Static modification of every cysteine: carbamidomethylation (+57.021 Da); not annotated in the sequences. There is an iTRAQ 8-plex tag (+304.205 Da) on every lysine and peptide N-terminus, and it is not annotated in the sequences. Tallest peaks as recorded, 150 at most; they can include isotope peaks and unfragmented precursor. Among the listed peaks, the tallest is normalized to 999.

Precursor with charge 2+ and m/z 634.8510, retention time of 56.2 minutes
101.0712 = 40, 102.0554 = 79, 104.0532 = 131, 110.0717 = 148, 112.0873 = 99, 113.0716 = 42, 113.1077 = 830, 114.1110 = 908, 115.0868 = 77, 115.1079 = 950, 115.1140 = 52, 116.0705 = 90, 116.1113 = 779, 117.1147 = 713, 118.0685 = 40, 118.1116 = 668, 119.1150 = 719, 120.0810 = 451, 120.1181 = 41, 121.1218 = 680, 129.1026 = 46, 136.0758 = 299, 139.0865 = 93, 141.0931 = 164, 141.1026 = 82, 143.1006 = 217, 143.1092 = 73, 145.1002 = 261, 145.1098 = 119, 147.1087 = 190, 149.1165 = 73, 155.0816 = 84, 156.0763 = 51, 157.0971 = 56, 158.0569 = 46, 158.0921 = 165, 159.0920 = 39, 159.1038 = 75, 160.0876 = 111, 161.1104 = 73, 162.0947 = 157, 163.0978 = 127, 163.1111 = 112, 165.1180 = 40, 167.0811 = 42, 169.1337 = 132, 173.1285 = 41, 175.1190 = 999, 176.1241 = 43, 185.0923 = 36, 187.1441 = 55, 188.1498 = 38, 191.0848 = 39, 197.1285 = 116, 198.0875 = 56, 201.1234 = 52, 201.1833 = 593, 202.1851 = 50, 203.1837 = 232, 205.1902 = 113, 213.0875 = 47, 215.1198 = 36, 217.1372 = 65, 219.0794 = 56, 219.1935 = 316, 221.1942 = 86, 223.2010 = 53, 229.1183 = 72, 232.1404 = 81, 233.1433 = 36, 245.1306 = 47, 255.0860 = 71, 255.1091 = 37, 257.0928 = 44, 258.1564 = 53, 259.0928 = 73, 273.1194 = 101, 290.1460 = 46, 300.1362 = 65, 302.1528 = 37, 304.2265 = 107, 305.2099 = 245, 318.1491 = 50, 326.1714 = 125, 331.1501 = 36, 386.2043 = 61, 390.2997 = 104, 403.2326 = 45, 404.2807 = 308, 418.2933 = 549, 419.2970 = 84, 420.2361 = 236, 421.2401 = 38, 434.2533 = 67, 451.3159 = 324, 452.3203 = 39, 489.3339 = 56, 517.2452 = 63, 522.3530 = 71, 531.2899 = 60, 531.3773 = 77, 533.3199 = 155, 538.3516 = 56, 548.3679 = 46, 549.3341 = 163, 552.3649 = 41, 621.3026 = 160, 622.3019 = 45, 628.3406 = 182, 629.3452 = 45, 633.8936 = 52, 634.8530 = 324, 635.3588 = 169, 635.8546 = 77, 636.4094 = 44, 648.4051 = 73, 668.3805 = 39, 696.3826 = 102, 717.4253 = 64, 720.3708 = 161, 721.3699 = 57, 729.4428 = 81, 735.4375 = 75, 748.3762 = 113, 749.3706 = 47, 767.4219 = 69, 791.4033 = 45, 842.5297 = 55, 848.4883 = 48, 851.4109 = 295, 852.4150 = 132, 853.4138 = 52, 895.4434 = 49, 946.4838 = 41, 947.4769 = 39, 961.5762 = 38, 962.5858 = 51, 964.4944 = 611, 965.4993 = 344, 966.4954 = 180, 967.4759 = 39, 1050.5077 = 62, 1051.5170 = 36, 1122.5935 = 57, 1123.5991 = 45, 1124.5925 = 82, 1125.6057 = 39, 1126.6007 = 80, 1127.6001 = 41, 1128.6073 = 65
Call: LMVSMLDR
Assignment confidence: near certain, 99%
Modifications: only the fixed ones
Calculated mass: 1267.6935 Da
Bonds covered: 7 of 7
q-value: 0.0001
From protein: Sorcin (SRI, P30626)
Neutral mass: 1267.687 Da
Order not shown by the fragments: none
Peak identities: y1 = 175.1190 | y2 = 290.1460 | y3 = 403.2326 | y5 = 621.3026 | y6 = 720.3708 | y7 = 851.4109 | b1 = 418.2933 | b2 = 549.3341 | b3 = 648.4051 | b4 = 735.4375 | y1-NH3 = 158.0921 | y2-NH3 = 273.1194 | y3-NH3 = 386.2043 | y4-NH3 = 517.2452 | y5-H2O++ = 302.1528 | b4-H2O = 717.4253 | a1 = 390.2997 | prec++ = 634.8530 | int MVS-H2O = 300.1362 | int MVS = 318.1491 | imm(M) = 104.0532 | imm(R-NH3) = 112.0873 | whole tag = 305.2099 | tag reporter = 113.1077 | tag reporter = 114.1110 | tag reporter = 115.1079 | tag reporter = 115.1140 | tag reporter = 116.1113 | tag reporter = 117.1147 | tag reporter = 118.1116 | tag reporter = 119.1150 | tag reporter = 120.1181 | tag reporter = 121.1218 | y1 iso1 = 176.1241 | b1 iso1 = 419.2970 | y5 iso1 = 622.3019 | prec++ iso1 = 635.3588 | prec++ iso2 = 635.8546 | y6 iso1 = 721.3699 | y7 iso1 = 852.4150 | y7 iso2 = 853.4138

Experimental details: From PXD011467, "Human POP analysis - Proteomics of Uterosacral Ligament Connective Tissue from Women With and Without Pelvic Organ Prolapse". This sample is of Homo sapiens origin. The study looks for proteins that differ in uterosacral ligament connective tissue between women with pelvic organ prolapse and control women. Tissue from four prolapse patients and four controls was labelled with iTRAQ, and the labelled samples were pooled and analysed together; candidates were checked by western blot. Digest: trypsin. Instrument for these spectra: Q Exactive.